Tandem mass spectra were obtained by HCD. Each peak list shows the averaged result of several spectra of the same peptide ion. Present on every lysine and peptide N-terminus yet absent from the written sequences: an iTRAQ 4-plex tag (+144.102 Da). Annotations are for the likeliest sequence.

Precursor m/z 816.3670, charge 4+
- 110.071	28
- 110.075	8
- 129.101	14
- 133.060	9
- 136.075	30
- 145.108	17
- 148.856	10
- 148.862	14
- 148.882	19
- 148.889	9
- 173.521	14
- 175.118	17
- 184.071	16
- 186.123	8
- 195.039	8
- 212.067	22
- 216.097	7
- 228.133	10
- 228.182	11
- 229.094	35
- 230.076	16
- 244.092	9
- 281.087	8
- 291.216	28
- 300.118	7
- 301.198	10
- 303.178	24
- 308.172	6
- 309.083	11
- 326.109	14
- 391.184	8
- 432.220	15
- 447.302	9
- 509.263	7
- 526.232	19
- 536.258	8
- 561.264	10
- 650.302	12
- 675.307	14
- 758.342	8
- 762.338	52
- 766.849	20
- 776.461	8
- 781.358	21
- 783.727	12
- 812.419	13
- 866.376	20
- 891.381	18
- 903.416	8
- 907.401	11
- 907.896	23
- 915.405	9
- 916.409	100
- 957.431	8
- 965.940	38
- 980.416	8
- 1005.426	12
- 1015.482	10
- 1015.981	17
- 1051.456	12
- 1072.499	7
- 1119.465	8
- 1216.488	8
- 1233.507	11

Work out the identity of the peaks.
136.075 [immonium Y] | 145.108 [tag ion] | 175.118 [y1] | 216.097 [int. NT] | 229.094 [int. NN] | 230.076 [int. DN] | 244.092 [int. NE] | 300.118 [int. PSD] | 303.178 [y2] | 308.172 [b1] | 432.220 [y3] | 536.258 [b3] | 561.264 [y4] | 650.302 [b4] | 675.307 [y5] | 758.342 [b12-NH3^2] | 762.338 [y6] | 766.849 [b12^2] | 866.376 [b6] | 891.381 [y7] | 907.401 [b15-H2O^2] | 907.896 [b15-NH3^2] | 916.409 [b15^2] | 957.431 [b16-NH3^2] | 965.940 [b16^2] | 980.416 [b7] | 1005.426 [y8] | 1015.482 [b17^2] | 1015.981 [b17^2 isotope] | 1051.456 [b8] | 1072.499 [b18^2] | 1119.465 [y9] | 1216.488 [y10-NH3] | 1233.507 [y10]

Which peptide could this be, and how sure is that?
YNNNTDNAPNRNPSDVVNNNESNEEQR (confident)

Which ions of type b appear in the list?
b1, b3, b4, b6, b7, b8, b12, b15, b16, b17 and b18.

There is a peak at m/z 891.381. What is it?
The peak at m/z 891.381 belongs to y7, i.e. the last 7 residues (ESNEEQR), charge 1+.

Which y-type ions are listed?
y1, y2, y3, y4, y5, y6, y7, y8, y9 and y10.